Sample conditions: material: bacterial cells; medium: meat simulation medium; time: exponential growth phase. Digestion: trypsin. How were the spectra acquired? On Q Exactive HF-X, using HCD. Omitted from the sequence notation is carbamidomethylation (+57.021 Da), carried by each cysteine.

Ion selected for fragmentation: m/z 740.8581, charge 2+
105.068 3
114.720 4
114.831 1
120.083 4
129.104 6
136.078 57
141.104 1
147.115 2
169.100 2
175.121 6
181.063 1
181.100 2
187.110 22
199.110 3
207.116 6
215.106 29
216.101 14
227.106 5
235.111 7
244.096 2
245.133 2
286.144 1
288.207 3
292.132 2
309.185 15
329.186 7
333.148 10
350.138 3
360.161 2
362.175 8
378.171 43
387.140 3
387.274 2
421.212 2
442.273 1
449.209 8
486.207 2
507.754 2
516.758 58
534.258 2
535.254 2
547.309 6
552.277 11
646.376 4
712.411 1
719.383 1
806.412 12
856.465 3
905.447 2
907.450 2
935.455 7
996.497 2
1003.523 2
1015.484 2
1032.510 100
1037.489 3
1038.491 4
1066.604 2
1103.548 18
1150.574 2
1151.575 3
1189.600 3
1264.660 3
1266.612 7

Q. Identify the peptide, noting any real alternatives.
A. DVYAPECVCVLR (0.99)

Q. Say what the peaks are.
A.
| m/z | ion |
|---|---|
| 136.078 | Imm-Y |
| 141.104 | internal-AP-CO |
| 169.100 | internal-AP |
| 175.121 | y1 |
| 187.110 | a2 |
| 199.110 | internal-PE-CO |
| 207.116 | internal-YA-CO |
| 215.106 | b2 |
| 227.106 | internal-PE |
| 235.111 | internal-YA |
| 288.207 | y2 |
| 360.161 | b3-H2O |
| 378.171 | b3 |
| 387.140 | internal-PEC |
| 387.274 | y3 |
| 421.212 | a4 |
| 449.209 | b4 |
| 486.207 | internal-PECV |
| 507.754 | y8-H2O^2 |
| 516.758 | y8^2 |
| 547.309 | y4 |
| 552.277 | y9^2 |
| 646.376 | y5 |
| 806.412 | y6 |
| 935.455 | y7 |
| 1015.484 | y8-NH3 |
| 1032.510 | y8 |
| 1103.548 | y9 |
| 1266.612 | y10 |

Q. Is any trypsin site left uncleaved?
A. There are none.

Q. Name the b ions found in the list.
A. b2, b3 and b4.

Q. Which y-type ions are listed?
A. y1, y2, y3, y4, y5, y6, y7, y8, y9 and y10.

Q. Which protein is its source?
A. Lactonase family protein (RAK27_01420, A0AAW9JP01, Carnobacterium maltaromaticum), residues 332 to 343.